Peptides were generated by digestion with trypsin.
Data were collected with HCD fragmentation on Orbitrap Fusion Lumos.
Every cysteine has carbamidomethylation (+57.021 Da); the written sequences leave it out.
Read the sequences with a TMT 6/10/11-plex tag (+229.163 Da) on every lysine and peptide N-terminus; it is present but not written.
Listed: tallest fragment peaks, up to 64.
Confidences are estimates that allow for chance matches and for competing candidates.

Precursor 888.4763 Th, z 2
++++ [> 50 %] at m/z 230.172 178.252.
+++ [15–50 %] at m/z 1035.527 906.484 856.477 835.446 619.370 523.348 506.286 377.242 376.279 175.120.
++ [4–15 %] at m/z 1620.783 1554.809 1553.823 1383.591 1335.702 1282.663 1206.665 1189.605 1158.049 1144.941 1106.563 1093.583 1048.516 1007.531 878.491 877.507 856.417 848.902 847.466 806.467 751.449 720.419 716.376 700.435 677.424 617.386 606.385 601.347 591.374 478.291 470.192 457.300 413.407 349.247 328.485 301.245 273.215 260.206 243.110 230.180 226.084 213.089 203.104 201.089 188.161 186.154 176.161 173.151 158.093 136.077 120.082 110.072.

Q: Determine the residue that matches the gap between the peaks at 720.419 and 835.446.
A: With a residue mass of 115.027, aspartate (D) matches the gap of 115.027.

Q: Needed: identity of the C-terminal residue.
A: K (lysine).

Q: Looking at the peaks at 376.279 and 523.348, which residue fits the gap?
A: Gap: 147.069 | Match: phenylalanine (F) | Residue mass: 147.068

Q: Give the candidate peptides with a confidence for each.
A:
* FELTDAEAM(ox)FK (high, 99%)

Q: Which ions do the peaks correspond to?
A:
120.082: immonium F
230.172: cleaved tag
349.247: a1
376.279: y1
377.242: b1
478.291: a2
506.286: b2
523.348: y2
591.374: a3
606.385: y3-CH4SO
619.370: b3
677.424: y4-CH4SO
720.419: b4
806.467: y5-CH4SO
835.446: b5
856.477: precursor-CH4SO^2
877.507: y6-CH4SO
878.491: a6
906.484: b6
1007.531: a7
1035.527: b7
1093.583: y8-CH4SO
1106.563: b8
1189.605: b9-CH4SO
1206.665: y9-CH4SO
1335.702: y10-CH4SO

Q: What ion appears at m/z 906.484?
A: The m/z 906.484 peak is b6, meaning the first 6 residues (FELTDA), charge 1+.

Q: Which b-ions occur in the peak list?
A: b1, b2, b3, b4, b5, b6, b7 and b8.

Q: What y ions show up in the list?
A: y1 and y2.